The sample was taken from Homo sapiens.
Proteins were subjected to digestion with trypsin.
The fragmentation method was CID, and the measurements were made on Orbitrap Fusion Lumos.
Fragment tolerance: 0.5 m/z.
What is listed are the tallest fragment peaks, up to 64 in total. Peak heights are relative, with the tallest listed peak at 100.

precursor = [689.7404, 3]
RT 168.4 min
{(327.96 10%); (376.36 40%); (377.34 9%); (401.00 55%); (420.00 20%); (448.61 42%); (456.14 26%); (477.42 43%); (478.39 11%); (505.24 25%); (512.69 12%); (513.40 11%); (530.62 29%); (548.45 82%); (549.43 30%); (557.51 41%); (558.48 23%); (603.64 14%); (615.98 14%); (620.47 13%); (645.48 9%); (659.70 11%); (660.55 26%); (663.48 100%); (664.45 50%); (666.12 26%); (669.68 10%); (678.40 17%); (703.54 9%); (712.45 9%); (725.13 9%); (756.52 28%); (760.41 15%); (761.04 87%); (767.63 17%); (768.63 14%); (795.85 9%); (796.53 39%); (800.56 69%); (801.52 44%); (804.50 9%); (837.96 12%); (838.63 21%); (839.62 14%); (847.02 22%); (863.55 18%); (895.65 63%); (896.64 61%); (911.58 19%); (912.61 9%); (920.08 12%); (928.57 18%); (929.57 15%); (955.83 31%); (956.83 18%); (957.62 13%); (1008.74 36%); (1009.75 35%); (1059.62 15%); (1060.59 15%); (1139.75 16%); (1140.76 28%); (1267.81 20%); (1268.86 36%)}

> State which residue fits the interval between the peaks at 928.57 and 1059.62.
The separation is 131.05, consistent with methionine (M) at residue mass 131.04.

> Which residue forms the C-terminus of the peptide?
Lysine, i.e. K.

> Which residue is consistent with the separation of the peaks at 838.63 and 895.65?
Subtraction gives 57.02, which matches the residue mass of glycine (G) (57.02).

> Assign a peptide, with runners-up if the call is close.
- [+229.1629]-LTLPLAGIMQHDATK[+229.1629] (confidence 99%)

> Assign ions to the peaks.
y1 = 376.36 | y1 isotope = 377.34 | y5^2+ = 401.00 | b7^2+ = 448.61 | y2 = 477.42 | y2 isotope = 478.39 | b8^2+ = 505.24 | y7^2+ = 530.62 | y3 = 548.45 | y3 isotope = 549.43 | b3 = 557.51 | y4-18 = 645.48 | y4 = 663.48 | y4 isotope = 664.45 | b12^2+ = 760.41 | b5 = 767.63 | y5 = 800.56 | y5 isotope = 801.52 | b6 = 838.63 | b6 isotope = 839.62 | b7 = 895.65 | y6-17 = 911.58 | y6-17 isotope = 912.61 | y6 = 928.57 | b8 = 1008.74 | y7 = 1059.62 | b9 = 1139.75 | b10 = 1267.81

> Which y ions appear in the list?
y1, y2, y3, y4, y5, y6 and y7.